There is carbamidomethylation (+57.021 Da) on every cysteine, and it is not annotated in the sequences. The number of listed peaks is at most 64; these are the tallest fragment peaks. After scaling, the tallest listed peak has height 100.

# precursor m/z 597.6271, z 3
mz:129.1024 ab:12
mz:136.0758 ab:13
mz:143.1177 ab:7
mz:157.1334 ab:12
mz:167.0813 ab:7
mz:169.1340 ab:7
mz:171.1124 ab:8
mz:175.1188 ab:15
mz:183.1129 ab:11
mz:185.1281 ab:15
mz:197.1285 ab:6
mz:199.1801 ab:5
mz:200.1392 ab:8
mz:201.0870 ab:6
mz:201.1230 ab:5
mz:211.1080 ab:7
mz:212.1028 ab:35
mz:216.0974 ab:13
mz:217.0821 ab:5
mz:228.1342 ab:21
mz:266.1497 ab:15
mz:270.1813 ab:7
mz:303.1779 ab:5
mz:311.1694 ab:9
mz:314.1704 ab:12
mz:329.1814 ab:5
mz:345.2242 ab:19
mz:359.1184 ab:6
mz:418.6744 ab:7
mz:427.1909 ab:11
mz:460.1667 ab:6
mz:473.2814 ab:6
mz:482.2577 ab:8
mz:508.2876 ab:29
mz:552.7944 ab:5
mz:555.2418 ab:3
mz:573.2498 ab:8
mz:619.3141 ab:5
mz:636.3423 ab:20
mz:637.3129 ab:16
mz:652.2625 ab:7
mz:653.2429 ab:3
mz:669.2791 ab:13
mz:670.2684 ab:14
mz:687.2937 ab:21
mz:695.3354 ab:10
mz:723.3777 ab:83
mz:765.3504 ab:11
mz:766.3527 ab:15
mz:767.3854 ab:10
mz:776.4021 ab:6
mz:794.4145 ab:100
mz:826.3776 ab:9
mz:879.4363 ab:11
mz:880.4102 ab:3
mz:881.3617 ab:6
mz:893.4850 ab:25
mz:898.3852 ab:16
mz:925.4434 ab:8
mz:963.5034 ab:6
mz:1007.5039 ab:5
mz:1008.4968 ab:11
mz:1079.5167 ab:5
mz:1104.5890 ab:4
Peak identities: 136.0758 [imm(Y)], 143.1177 [int. VA-CO], 171.1124 [int. VA], 175.1188 [y1], 200.1392 [a2], 211.1080 [b2-NH3], 212.1028 [int. NP], 216.0974 [int. NT], 217.0821 [int. TD], 228.1342 [b2], 311.1694 [b3-H2O], 329.1814 [b3], 345.2242 [y3], 359.1184 [int. DEN], 460.1667 [int. NTDE], 508.2876 [y4], 552.7944 [y10²⁺], 555.2418 [b5-H2O], 573.2498 [b5], 619.3141 [y5-NH3], 636.3423 [y5], 669.2791 [b6-H2O], 670.2684 [b6-NH3], 687.2937 [b6], 723.3777 [y6], 776.4021 [y7-H2O], 794.4145 [y7], 881.3617 [b8-NH3], 893.4850 [y8], 898.3852 [b8]
Shortlist: {"LNTDENPNVASQYGIR": "high, 99%"}
Mods: none
Calculated monoisotopic mass: 1789.8595 Da
Error: -0.0 ppm
Explained intensity: 65%
Backbone bonds with an ion: 11 of 15
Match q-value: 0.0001
Measured neutral mass: 1789.859 Da

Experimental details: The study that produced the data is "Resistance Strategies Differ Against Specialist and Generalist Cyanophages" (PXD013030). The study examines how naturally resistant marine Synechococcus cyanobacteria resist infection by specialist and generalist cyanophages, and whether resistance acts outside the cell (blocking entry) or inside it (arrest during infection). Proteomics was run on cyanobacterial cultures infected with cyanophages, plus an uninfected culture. Experimental condition: organism: Synechococcus; treatment: cyanophage infection. enzyme=trypsin. The instrument in this experiment was Q Exactive; ions were fragmented by HCD.